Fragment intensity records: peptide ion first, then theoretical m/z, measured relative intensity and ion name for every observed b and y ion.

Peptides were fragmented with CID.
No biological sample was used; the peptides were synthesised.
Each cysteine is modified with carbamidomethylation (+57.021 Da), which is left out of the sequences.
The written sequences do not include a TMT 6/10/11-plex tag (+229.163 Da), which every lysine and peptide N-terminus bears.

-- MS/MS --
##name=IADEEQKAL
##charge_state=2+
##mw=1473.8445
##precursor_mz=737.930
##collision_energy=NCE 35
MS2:
  peak_mz 343.254; abundance 20; assignment b(1)
  peak_mz 414.291; abundance 13; assignment b(2)
  peak_mz 529.318; abundance 100; assignment b(3)
  peak_mz 531.287; abundance 1; assignment y(7)++
  peak_mz 560.397; abundance 12; assignment y(3)
  peak_mz 636.864; abundance 75; assignment b(7)++
  peak_mz 658.361; abundance 32; assignment b(4)
  peak_mz 672.382; abundance 74; assignment b(8)++
  peak_mz 688.456; abundance 21; assignment y(4)
  peak_mz 787.404; abundance 21; assignment b(5)
  peak_mz 817.498; abundance 18; assignment y(5)
  peak_mz 915.462; abundance 13; assignment b(6)
  peak_mz 946.541; abundance 86; assignment y(6)
  peak_mz 1061.568; abundance 21; assignment y(7)
  peak_mz 1132.605; abundance 52; assignment y(8)

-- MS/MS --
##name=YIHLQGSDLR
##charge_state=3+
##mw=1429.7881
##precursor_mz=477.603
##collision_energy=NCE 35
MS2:
  peak_mz 175.119; abundance 2; assignment y(1)
  peak_mz 288.203; abundance 58; assignment y(2)
  peak_mz 322.192; abundance 11; assignment b(3)++
  peak_mz 378.734; abundance 4; assignment b(4)++
  peak_mz 393.234; abundance 3; assignment b(1)
  peak_mz 394.717; abundance 3; assignment y(7)++
  peak_mz 442.763; abundance 15; assignment b(5)++
  peak_mz 463.246; abundance 3; assignment y(8)++
  peak_mz 471.274; abundance 3; assignment b(6)++
  peak_mz 506.318; abundance 6; assignment b(2)
  peak_mz 514.790; abundance 1; assignment b(7)++
  peak_mz 547.283; abundance 8; assignment y(5)
  peak_mz 572.303; abundance 100; assignment b(8)++
  peak_mz 628.845; abundance 1; assignment b(9)++
  peak_mz 643.377; abundance 11; assignment b(3)
  peak_mz 675.342; abundance 5; assignment y(6)
  peak_mz 756.461; abundance 4; assignment b(4)
  peak_mz 788.426; abundance 2; assignment y(7)

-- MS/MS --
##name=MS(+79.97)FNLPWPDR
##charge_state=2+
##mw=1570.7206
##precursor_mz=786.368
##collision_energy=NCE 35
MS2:
  peak_mz 361.211; abundance 11; assignment b(1)
  peak_mz 387.199; abundance 22; assignment y(3)
  peak_mz 522.767; abundance 2; assignment y(8)++
  peak_mz 528.209; abundance 11; assignment b(2)
  peak_mz 573.278; abundance 8; assignment y(4)
  peak_mz 670.331; abundance 100; assignment y(5)
  peak_mz 675.277; abundance 5; assignment b(3)
  peak_mz 789.320; abundance 4; assignment b(4)
  peak_mz 897.458; abundance 13; assignment y(7)
  peak_mz 902.404; abundance 71; assignment b(5)
  peak_mz 999.457; abundance 3; assignment b(6)
  peak_mz 1044.526; abundance 58; assignment y(8)
  peak_mz 1185.536; abundance 26; assignment b(7)
  peak_mz 1211.525; abundance 5; assignment y(9)
  peak_mz 1397.616; abundance 17; assignment b(9)

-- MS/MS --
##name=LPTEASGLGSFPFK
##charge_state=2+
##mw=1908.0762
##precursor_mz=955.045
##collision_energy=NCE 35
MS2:
  peak_mz 343.254; abundance 35; assignment b(1)
  peak_mz 376.276; abundance 28; assignment y(1)
  peak_mz 440.307; abundance 3; assignment b(2)
  peak_mz 523.344; abundance 5; assignment y(2)
  peak_mz 541.355; abundance 5; assignment b(3)
  peak_mz 584.832; abundance 1; assignment y(9)++
  peak_mz 620.397; abundance 100; assignment y(3)
  peak_mz 670.397; abundance 23; assignment b(4)
  peak_mz 684.872; abundance 2; assignment y(11)++
  peak_mz 741.434; abundance 18; assignment b(5)
  peak_mz 767.465; abundance 24; assignment y(4)
  peak_mz 783.922; abundance 14; assignment y(13)++
  peak_mz 828.466; abundance 12; assignment b(6)
  peak_mz 854.497; abundance 17; assignment y(5)
  peak_mz 885.488; abundance 16; assignment b(7)
  peak_mz 911.519; abundance 63; assignment y(6)
  peak_mz 998.572; abundance 24; assignment b(8)
  peak_mz 1024.603; abundance 10; assignment y(7)
  peak_mz 1055.593; abundance 10; assignment b(9)
  peak_mz 1081.624; abundance 27; assignment y(8)
  peak_mz 1142.625; abundance 18; assignment b(10)
  peak_mz 1168.656; abundance 25; assignment y(9)
  peak_mz 1239.693; abundance 29; assignment y(10)
  peak_mz 1289.694; abundance 28; assignment b(11)
  peak_mz 1368.736; abundance 5; assignment y(11)
  peak_mz 1469.784; abundance 2; assignment y(12)
  peak_mz 1533.815; abundance 7; assignment b(13)
  peak_mz 1566.837; abundance 83; assignment y(13)

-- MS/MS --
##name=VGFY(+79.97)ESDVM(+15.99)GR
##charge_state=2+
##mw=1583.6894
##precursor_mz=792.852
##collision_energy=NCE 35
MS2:
  peak_mz 232.140; abundance 1; assignment y(2)
  peak_mz 329.239; abundance 22; assignment b(1)
  peak_mz 379.176; abundance 5; assignment y(3)
  peak_mz 386.260; abundance 8; assignment b(2)
  peak_mz 478.244; abundance 42; assignment y(4)
  peak_mz 533.328; abundance 7; assignment b(3)
  peak_mz 593.271; abundance 3; assignment y(5)
  peak_mz 680.303; abundance 13; assignment y(6)
  peak_mz 776.358; abundance 6; assignment b(4)
  peak_mz 809.346; abundance 3; assignment y(7)
  peak_mz 905.401; abundance 19; assignment b(5)
  peak_mz 992.433; abundance 2; assignment b(6)
  peak_mz 1052.375; abundance 6; assignment y(8)
  peak_mz 1107.460; abundance 100; assignment b(7)
  peak_mz 1199.444; abundance 6; assignment y(9)
  peak_mz 1206.528; abundance 20; assignment b(8)
  peak_mz 1256.465; abundance 36; assignment y(10)
  peak_mz 1353.564; abundance 5; assignment b(9)
  peak_mz 1410.585; abundance 5; assignment b(10)